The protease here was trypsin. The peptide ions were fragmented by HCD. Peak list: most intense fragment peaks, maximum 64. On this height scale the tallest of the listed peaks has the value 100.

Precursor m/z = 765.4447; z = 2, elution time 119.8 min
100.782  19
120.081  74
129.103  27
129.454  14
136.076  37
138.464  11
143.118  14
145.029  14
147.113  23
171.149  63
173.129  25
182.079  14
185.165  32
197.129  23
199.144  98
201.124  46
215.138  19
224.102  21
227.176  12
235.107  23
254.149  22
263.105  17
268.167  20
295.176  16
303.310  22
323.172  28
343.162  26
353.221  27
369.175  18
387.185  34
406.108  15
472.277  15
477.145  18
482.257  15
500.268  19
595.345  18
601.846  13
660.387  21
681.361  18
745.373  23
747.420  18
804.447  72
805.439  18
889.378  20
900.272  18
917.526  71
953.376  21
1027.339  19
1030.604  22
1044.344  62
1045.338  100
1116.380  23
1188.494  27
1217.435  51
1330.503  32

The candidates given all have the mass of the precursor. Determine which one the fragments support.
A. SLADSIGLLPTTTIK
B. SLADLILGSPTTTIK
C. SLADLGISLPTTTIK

SLADLILGSPTTTIK, candidate B. The number of matched b and y ions is 4 for A, 9 for B and 6 for C.

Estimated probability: 99%
Marked peaks: y1 at 147.113, y6 at 660.387, y7 at 747.420, y8 at 804.447, y9 at 917.526, y10 at 1030.604, b2 at 201.124, b4 at 387.185, b5 at 500.268, y1-H2O at 129.103, b3-H2O at 254.149, b4-H2O at 369.175, b5-H2O at 482.257, b6-H2O at 595.345, a2 at 173.129, a5 at 472.277, int(GSPT) at 343.162